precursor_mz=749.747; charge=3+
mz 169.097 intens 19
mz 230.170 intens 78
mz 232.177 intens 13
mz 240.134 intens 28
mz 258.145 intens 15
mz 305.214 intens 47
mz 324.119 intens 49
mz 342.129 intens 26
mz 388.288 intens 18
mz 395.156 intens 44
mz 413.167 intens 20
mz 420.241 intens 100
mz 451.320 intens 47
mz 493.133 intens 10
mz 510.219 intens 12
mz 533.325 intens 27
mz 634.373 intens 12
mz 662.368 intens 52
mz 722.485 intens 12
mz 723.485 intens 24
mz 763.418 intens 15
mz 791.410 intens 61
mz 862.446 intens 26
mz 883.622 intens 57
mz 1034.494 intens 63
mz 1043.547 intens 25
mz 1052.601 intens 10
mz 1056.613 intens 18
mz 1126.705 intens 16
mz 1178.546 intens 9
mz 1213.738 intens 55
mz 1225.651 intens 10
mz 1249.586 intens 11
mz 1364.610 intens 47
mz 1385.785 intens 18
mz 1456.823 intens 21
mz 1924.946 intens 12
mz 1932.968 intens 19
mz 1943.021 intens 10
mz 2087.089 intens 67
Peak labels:
m/z 451.32: y1 +K[TMTpro]
m/z 883.62: y2 +K[TMTpro]
m/z 1126.71: y5 +GAD
m/z 1213.74: y6 +S
m/z 1385.79: y8 +GD
m/z 1456.82: y9 +A
m/z 420.24: b1 +[TMTpro]-D
m/z 533.33: b2 +L
m/z 662.37: b3 +E
m/z 791.41: b4 +E
m/z 862.45: b5 +A
m/z 1034.49: b7 +GD
m/z 1178.55: b9 +SG
m/z 1249.59: b10 +A
m/z 1364.61: b11 +D
m/z 634.37: a3
m/z 763.42: a4
m/z 305.21: cleaved tag
Likeliest peptide: [TMTpro]-DLEEAGDSGADK[TMTpro]K[TMTpro], probability 0.99
Chemical formula: C77[13C]21H162N18[15N]6O34; Organism: Mus musculus; Observed mass: 2246.219 Da

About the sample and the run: The sample under study is from Mus musculus. Sample details: strain: C57BL/6J; genotype: wild type; mixed in run: ages 6, 15, 24 and 30 months. Proteins were cut into peptides with trypsin. The mass spectrometer was Orbitrap Fusion Lumos.